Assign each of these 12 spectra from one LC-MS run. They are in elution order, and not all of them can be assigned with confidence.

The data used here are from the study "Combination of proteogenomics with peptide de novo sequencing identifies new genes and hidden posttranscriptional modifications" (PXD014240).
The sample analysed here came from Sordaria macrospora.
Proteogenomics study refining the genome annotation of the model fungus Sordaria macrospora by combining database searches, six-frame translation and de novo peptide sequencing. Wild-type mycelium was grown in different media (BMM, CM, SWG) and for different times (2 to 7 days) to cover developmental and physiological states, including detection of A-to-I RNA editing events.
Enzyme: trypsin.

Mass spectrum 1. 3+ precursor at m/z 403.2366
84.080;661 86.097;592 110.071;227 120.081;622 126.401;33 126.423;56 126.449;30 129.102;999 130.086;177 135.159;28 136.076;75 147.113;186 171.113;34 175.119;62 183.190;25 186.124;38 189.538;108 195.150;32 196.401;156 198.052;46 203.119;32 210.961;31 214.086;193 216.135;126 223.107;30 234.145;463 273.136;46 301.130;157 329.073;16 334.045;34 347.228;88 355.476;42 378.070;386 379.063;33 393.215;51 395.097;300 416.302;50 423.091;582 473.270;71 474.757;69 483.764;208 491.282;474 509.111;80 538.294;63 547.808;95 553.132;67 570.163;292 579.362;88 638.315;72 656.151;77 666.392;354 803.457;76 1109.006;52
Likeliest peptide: LKYHSYLRK [99%]
Error: +0.5 ppm | Observed mass: 1206.688 Da
What each peak is:
147.113 → y1
416.302 → y3
579.362 → y4
666.392 → y5
803.457 → y6
483.764 → y7 2+
547.808 → y8 2+
129.102 → y1-H2O
130.086 → y1-NH3
474.757 → y7-H2O 2+
84.080 → imm. K-NH3
86.097 → imm. L/I
110.071 → imm. H
136.076 → imm. Y

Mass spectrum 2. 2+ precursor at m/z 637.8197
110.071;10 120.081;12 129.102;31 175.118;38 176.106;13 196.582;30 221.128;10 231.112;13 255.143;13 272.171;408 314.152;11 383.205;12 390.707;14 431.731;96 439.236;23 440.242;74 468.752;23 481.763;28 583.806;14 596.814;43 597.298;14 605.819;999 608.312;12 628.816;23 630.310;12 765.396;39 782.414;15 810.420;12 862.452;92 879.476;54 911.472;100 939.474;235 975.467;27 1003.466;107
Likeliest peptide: FTM[Oxidation]PPAGREPR [90%]
Error: +0.9 ppm | Observed mass: 1273.625 Da
What each peak is:
175.118 → y1
272.171 → y2
879.476 → y8
440.242 → y8 2+
1003.466 → b9
255.143 → y2-NH3
383.205 → y3-H2O
765.396 → y7-NH3
862.452 → y8-NH3
431.731 → y8-NH3 2+
231.112 → b2-H2O
597.298 → b6-CH4SO
810.420 → b8-CH4SO
221.128 → a2
975.467 → a9
605.819 → precursor-CH4SO 2+
628.816 → precursor-H2O 2+
608.312 → int. PPAGRE
120.081 → imm. F

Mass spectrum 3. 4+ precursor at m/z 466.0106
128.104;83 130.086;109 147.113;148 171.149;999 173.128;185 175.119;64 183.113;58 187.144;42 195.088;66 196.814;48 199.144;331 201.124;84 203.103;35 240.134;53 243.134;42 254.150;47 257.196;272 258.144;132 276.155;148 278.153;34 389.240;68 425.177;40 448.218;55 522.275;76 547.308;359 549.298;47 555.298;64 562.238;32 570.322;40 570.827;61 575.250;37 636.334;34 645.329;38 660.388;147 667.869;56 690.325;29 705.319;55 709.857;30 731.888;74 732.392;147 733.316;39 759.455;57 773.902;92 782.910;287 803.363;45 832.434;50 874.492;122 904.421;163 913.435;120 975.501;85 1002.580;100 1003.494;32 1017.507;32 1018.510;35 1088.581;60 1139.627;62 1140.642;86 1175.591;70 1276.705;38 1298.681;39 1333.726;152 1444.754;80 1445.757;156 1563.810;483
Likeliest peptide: VVVTEGHHKDVIGTIEK [99%]
Error: +1.5 ppm | Observed mass: 1860.013 Da
What each peak is:
147.113 → y1
276.155 → y2
389.240 → y3
547.308 → y5
660.388 → y6
759.455 → y7
874.492 → y8
1002.580 → y9
1139.627 → y10
570.322 → y10 2+
1276.705 → y11
1333.726 → y12
731.888 → y13 2+
1563.810 → y14
199.144 → b2
130.086 → y1-NH3
258.144 → y2-H2O
1444.754 → y13-H2O
1445.757 → y13-NH3
773.902 → y14-NH3 2+
171.149 → a2
173.128 → int. VT-CO
183.113 → int. VT-H2O
195.088 → int. GH
201.124 → int. VT
243.134 → int. IE
425.177 → int. TEGH

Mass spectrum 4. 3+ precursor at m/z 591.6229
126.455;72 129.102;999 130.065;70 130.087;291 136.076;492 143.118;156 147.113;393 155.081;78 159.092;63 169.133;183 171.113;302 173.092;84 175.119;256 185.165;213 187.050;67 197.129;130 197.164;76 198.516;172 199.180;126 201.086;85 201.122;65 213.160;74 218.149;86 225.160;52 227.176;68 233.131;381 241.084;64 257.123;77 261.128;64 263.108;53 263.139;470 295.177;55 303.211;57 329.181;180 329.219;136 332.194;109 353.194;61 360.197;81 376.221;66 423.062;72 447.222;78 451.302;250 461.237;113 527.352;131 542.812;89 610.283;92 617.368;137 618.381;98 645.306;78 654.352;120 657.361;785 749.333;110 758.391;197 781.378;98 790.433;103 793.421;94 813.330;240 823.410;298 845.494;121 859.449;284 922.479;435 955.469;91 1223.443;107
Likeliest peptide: VAEGVEEEATTPVEGQK [90%]
Error: -0.4 ppm | Observed mass: 1771.847 Da
What each peak is:
147.113 → y1
332.194 → y3
461.237 → y4
657.361 → y6
329.181 → y6 2+
758.391 → y7
859.449 → y8
171.113 → b2
129.102 → y1-H2O
130.087 → y1-NH3
143.118 → a2

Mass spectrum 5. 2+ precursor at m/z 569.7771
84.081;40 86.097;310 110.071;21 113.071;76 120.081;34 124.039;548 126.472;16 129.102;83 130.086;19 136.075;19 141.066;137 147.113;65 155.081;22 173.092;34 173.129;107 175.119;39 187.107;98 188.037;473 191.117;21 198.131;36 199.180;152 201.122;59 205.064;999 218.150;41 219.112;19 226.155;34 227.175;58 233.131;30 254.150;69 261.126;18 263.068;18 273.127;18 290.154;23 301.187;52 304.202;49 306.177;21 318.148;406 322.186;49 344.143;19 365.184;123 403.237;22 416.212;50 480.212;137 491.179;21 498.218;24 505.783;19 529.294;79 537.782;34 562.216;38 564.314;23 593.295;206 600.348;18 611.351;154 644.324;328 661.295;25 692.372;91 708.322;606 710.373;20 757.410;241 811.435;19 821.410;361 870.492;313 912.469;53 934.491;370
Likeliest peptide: GM[Oxidation]LIDLDM[Oxidation]AK [99%]
Error: -1.2 ppm | Observed mass: 1137.540 Da
What each peak is:
147.113 → y1
218.150 → y2
365.184 → y3
480.212 → y4
593.295 → y5
708.322 → y6
821.410 → y7
934.491 → y8
205.064 → b2
318.148 → b3
129.102 → y1-H2O
130.086 → y1-NH3
201.122 → y2-NH3
301.187 → y3-CH4SO
416.212 → y4-CH4SO
529.294 → y5-CH4SO
644.324 → y6-CH4SO
757.410 → y7-CH4SO
870.492 → y8-CH4SO
141.066 → b2-CH4SO
254.150 → b3-CH4SO
710.373 → b7-CH4SO
290.154 → a3
537.782 → precursor-CH4SO 2+
199.180 → int. LI-CO
227.175 → int. LI
233.131 → int. M[Oxidation]L-CO
261.126 → int. M[Oxidation]L
263.068 → int. DM[Oxidation]
344.143 → int. DLD
491.179 → int. DLDM[Oxidation]
84.081 → imm. K-NH3
86.097 → imm. L/I

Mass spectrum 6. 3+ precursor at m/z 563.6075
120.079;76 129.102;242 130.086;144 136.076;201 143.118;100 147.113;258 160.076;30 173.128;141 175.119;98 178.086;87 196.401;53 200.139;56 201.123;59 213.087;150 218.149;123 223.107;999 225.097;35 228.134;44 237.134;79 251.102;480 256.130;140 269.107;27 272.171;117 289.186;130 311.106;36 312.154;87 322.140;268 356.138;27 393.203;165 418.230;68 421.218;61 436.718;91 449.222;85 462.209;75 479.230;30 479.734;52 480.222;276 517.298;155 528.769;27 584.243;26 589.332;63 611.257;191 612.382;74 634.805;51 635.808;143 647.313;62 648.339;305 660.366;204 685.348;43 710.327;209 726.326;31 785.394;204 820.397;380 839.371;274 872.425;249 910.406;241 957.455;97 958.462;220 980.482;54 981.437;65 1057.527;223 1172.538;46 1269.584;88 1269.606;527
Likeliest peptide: SYAVPDVHC[Carbamidomethyl]AAELTR [99%]
Error: +1.1 ppm | Observed mass: 1687.801 Da
What each peak is:
175.119 → y1
589.332 → y5
660.366 → y6
820.397 → y7
957.455 → y8
479.230 → y8 2+
528.769 → y9 2+
634.805 → y11 2+
251.102 → b2
322.140 → b3
223.107 → a2
312.154 → int. VPD
136.076 → imm. Y

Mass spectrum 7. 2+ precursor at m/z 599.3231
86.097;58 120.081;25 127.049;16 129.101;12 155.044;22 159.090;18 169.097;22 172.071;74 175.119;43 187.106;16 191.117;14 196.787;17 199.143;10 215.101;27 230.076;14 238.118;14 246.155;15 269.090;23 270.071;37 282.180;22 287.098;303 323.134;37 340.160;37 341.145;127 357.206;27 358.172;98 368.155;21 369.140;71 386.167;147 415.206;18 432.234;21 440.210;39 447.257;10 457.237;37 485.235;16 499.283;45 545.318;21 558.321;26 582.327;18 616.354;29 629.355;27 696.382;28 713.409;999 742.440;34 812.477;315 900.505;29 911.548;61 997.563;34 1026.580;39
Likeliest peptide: GNDVVPALWAR [99%]
Error: +1.2 ppm | Observed mass: 1196.632 Da
What each peak is:
175.119 → y1
246.155 → y2
432.234 → y3
545.318 → y4
616.354 → y5
713.409 → y6
357.206 → y6 2+
812.477 → y7
911.548 → y8
1026.580 → y9
172.071 → b2
287.098 → b3
386.167 → b4
485.235 → b5
415.206 → y3-NH3
696.382 → y6-NH3
155.044 → b2-NH3
269.090 → b3-H2O
270.071 → b3-NH3
368.155 → b4-H2O
369.140 → b4-NH3
358.172 → a4
457.237 → a5
169.097 → int. PA
187.106 → int. DV-CO
199.143 → int. VV
215.101 → int. DV
230.076 → int. ND
282.180 → int. PAL
86.097 → imm. L/I
159.090 → imm. W

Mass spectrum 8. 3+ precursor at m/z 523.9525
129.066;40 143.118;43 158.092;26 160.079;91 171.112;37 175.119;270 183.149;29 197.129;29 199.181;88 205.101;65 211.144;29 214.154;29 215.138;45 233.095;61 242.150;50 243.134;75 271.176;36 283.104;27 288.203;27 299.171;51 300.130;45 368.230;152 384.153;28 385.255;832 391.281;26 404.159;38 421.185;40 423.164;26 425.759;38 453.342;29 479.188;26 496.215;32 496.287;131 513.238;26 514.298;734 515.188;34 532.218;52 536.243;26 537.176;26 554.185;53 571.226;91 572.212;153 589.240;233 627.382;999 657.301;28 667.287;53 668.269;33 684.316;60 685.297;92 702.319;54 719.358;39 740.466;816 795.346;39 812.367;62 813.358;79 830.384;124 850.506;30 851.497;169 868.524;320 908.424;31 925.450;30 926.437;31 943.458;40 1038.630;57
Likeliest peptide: MTNGQGLQLIEPLR [99%]
Error: +0.8 ppm | Observed mass: 1568.836 Da
What each peak is:
175.119 → y1
288.203 → y2
385.255 → y3
514.298 → y4
627.382 → y5
740.466 → y6
868.524 → y7
1038.630 → y9
233.095 → b2
404.159 → b4
532.218 → b5
589.240 → b6
702.319 → b7
830.384 → b8
943.458 → b9
158.092 → y1-NH3
271.176 → y2-NH3
368.230 → y3-NH3
496.287 → y4-H2O
850.506 → y7-H2O
851.497 → y7-NH3
425.759 → y7-H2O 2+
515.188 → b5-NH3
571.226 → b6-H2O
572.212 → b6-NH3
684.316 → b7-H2O
685.297 → b7-NH3
812.367 → b8-H2O
813.358 → b8-NH3
925.450 → b9-H2O
926.437 → b9-NH3
205.101 → a2
143.118 → int. GL-CO
171.112 → int. GL
183.149 → int. PL-CO
211.144 → int. PL
214.154 → int. LQ-CO
215.138 → int. IE-CO
242.150 → int. LQ
243.134 → int. IE
299.171 → int. QGL
300.130 → int. NGQ

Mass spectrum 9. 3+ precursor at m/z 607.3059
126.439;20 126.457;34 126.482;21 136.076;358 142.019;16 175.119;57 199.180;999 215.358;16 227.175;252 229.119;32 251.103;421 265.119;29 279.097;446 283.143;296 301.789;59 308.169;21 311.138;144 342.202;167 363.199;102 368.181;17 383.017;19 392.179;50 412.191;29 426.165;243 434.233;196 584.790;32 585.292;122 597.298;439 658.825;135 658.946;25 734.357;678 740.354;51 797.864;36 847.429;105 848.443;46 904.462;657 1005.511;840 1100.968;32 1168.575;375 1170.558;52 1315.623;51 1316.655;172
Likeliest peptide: LLDYFYTGLHYASTR [99%]
Error: +1.0 ppm | Observed mass: 1818.896 Da
What each peak is:
175.119 → y1
363.199 → y3
434.233 → y4
597.298 → y5
734.357 → y6
904.462 → y8
1005.511 → y9
1168.575 → y10
584.790 → y10 2+
227.175 → b2
342.202 → b3
199.180 → a2
229.119 → int. LD
251.103 → int. DY-CO
265.119 → int. YT
279.097 → int. DY
283.143 → int. YF-CO
308.169 → int. GLH
311.138 → int. YF
392.179 → int. LDY
426.165 → int. DYF
136.076 → imm. Y

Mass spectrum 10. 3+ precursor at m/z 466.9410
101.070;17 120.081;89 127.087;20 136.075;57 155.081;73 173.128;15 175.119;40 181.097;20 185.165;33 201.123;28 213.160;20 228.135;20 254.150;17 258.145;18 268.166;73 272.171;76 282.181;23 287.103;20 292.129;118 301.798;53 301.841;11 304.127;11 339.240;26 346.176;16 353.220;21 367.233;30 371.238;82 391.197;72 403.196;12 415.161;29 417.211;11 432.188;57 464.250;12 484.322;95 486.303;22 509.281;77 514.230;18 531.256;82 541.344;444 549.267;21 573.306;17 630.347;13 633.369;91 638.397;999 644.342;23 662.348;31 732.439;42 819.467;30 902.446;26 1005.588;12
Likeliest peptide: YQVLSAVPGLVPR [99%]
Error: -1.4 ppm | Observed mass: 1397.801 Da
What each peak is:
175.119 → y1
272.171 → y2
371.238 → y3
484.322 → y4
541.344 → y5
638.397 → y6
292.129 → b2
391.197 → b3
662.348 → b6
573.306 → b5-H2O
644.342 → b6-H2O
127.087 → int. PG-CO
155.081 → int. PG
173.128 → int. LS-CO
185.165 → int. VL-CO
201.123 → int. LS
213.160 → int. VL
228.135 → int. QV
254.150 → int. VPG
258.145 → int. SAV
268.166 → int. AVP
367.233 → int. VPGL
101.070 → imm. Q
136.075 → imm. Y

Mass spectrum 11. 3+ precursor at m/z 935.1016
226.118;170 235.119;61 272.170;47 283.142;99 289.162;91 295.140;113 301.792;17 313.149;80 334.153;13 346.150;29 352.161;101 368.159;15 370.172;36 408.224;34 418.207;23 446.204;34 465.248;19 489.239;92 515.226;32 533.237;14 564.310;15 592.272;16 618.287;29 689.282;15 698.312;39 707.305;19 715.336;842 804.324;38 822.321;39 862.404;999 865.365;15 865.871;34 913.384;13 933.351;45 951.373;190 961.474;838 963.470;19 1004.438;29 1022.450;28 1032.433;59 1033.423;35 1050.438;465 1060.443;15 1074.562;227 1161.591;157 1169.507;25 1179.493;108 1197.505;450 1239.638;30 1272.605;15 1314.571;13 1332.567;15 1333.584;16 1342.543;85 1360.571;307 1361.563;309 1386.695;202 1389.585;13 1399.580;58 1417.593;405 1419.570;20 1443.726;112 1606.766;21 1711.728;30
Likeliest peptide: HPEEVDDEVFYGPQSLVFPEAENR [99%]
Error: +2.0 ppm | Observed mass: 2802.283 Da
What each peak is:
289.162 → y2
418.207 → y3
489.239 → y4
618.287 → y5
715.336 → y6
862.404 → y7
961.474 → y8
1074.562 → y9
1161.591 → y10
1386.695 → y12
1443.726 → y13
1606.766 → y14
235.119 → b2
592.272 → b5
707.305 → b6
822.321 → b7
951.373 → b8
1050.438 → b9
1197.505 → b10
1360.571 → b11
1417.593 → b12
865.365 → b15 2+
698.312 → y6-NH3
1272.605 → y11-NH3
346.150 → b3-H2O
689.282 → b6-H2O
804.324 → b7-H2O
933.351 → b8-H2O
1032.433 → b9-H2O
1179.493 → b10-H2O
1342.543 → b11-H2O
1399.580 → b12-H2O
1711.728 → b15-H2O
1169.507 → a10
1332.567 → a11
226.118 → int. PQ
283.142 → int. GPQ
295.140 → int. PQS-H2O
313.149 → int. PQS
368.159 → int. FYG
370.172 → int. GPQS
446.204 → int. YGPQ
1361.563 → b11 iso1

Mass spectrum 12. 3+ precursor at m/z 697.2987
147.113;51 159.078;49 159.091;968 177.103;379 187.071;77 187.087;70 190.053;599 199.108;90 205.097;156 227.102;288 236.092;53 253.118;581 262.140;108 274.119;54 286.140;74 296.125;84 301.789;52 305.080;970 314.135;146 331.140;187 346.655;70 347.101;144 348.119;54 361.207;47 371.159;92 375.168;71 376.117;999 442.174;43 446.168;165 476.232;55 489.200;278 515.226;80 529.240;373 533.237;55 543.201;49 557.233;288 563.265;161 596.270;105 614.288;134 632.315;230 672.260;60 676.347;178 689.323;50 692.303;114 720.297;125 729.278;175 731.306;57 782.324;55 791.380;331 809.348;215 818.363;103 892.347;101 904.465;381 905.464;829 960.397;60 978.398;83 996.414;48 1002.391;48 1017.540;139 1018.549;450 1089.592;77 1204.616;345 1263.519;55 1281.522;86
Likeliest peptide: GFSTGTVGEC[Carbamidomethyl]LGDPESGWYA [60%] or anything else [40%]
Observed mass: 2088.874 Da
What each peak is:
253.118 → y2
809.348 → y7
205.097 → b2
996.414 → b10
187.087 → b2-H2O
274.119 → b3-H2O
375.168 → b4-H2O
533.237 → b6-H2O
689.323 → b8-H2O
818.363 → b9-H2O
978.398 → b10-H2O
177.103 → a2
286.140 → int. VGE
296.125 → int. PES-H2O
314.135 → int. PES
331.140 → int. SGW
347.101 → int. GEC[Carbamidomethyl]
371.159 → int. PESG
446.168 → int. VGEC[Carbamidomethyl]
557.233 → int. PESGW
720.297 → int. PESGWY
159.091 → imm. W